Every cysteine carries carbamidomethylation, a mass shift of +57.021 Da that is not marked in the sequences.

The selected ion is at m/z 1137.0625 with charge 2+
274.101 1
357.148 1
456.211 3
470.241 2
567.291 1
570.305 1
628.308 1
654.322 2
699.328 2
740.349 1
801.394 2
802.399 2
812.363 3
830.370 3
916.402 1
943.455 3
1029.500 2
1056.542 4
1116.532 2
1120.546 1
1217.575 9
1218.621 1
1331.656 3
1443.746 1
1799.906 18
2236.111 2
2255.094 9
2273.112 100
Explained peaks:
274.10 int SEG
456.21 b5-H2O
470.24 int PQML
567.29 y5
654.32 y6
699.33 b7
801.39 y7
802.40 y7 isotope
812.36 b8-H2O
830.37 b8
916.40 y8
943.46 b9
1029.50 y9
1056.54 b10
1116.53 y10
1217.58 y11
1443.75 y13
1799.91 y16
2273.11 prec
Plausible peptides:
1. VSEGTPQMLITSLDFSSFTGR | very high, 99%
PTMs: none; Monoisotopic mass: 2272.1045 Da; Cleavages seen: 11 of 20; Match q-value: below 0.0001; From protein: Large ribosomal subunit assembly factor BipA (bipA, A0A1M5JGF5); Position in protein: 198-218; Organism: Flavobacterium johnsoniae; Precursor neutral mass: 2272.110 Da

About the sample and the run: Species: Flavobacterium johnsoniae. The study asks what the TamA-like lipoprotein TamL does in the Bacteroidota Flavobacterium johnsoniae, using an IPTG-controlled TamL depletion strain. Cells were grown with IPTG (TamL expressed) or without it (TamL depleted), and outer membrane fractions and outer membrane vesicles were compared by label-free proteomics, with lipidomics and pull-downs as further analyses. Conditions of this sample: medium: CYE medium. The peptides come from proteins digested with trypsin. What were the spectra measured on? timsTOF Pro.